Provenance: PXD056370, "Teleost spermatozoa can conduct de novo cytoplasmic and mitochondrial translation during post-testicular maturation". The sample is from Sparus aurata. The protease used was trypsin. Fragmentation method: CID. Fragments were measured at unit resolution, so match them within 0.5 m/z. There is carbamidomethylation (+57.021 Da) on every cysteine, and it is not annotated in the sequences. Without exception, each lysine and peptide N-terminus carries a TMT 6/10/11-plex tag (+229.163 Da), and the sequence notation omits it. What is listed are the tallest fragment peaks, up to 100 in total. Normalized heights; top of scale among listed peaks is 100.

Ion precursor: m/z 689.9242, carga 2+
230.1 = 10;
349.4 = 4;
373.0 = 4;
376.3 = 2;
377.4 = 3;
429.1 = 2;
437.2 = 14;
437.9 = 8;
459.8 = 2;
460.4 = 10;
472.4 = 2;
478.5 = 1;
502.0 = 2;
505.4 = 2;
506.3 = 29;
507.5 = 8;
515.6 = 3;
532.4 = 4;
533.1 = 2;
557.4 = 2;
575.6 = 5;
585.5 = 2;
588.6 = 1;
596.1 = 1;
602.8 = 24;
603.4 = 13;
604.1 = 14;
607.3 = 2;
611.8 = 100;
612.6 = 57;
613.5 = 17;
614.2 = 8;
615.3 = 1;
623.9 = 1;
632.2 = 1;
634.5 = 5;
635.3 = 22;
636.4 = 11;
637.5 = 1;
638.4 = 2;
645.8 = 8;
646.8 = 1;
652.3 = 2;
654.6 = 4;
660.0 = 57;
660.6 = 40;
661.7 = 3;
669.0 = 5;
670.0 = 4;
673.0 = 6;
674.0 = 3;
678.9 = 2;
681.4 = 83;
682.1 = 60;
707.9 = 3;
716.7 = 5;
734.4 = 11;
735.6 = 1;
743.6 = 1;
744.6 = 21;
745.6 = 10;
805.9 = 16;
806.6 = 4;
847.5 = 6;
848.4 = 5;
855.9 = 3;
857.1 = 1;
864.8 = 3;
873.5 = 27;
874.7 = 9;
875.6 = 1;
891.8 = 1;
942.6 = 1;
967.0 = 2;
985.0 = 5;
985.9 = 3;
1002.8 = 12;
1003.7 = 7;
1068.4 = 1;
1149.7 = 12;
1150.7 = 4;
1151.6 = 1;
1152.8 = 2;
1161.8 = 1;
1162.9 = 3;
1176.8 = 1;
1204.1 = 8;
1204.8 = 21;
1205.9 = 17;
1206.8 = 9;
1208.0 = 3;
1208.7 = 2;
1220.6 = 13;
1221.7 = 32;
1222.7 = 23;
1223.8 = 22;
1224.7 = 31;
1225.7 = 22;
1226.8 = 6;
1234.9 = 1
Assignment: FEEVLKR
Estimated confidence: very likely, 95%
Next best: -
Formula: C58[13C]8H109N13[15N]2O16
Calculated monoisotopic mass: 1377.8386 Da
Backbone bonds with an ion: 6 of 6
Taxon: Sparus aurata
Annotated peaks:
parent-H2O++	681.4
b2	506.3
y5	873.5
b3	635.3
b6	1204.8
y4	744.6
b6 13C	1205.9
y6	1002.8
b4	734.4
b3 13C	636.4
y4 13C	745.6
y5 13C	874.7
b2 13C	507.5
y6 13C	1003.7
b5	847.5
y2	532.4
y4++	373.0
b1	377.4
a3	607.3
b4 13C	735.6